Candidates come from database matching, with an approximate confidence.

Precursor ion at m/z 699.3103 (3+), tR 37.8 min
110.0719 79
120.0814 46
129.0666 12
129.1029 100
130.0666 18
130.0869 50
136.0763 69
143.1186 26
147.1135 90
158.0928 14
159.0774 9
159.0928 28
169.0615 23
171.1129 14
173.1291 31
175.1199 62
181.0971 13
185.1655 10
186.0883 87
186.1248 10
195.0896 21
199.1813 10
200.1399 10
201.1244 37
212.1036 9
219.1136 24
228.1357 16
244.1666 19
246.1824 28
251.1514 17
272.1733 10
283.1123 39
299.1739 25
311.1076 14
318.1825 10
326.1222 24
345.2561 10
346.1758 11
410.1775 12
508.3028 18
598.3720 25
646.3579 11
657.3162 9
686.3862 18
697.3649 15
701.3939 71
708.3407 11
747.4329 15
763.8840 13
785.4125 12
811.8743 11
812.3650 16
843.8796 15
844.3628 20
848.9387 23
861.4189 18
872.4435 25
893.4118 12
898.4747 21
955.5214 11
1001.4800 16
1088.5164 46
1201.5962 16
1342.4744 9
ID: M(ox)YVTM(ox)DRYENDWDVVK, probability 0.90
Monoisotopic mass: 2094.9027 Da
Share of listed intensity explained: 34%
Bond coverage: 6 of 15
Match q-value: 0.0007
Measured neutral mass: 2094.909 Da
Order not fixed by the main ion series: M1-Y2, T4-D11, W12-D13
Ion assignments:
129.1029,y(1)-18
130.0869,y(1)-17
136.0763,immonium Y
147.1135,y(1)
159.0928,immonium W
173.1291,y(3)(2+)
246.1824,y(2)
283.1123,a(2)
311.1076,b(2)
346.1758,b(3)-64
410.1775,b(3)
646.3579,y(5)
811.8743,y(13)-64(2+)
843.8796,y(13)(2+)
861.4189,y(14)-64(2+)
893.4118,y(14)(2+)

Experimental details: Peptides were generated by digestion with trypsin. The spectra were recorded with HCD fragmentation.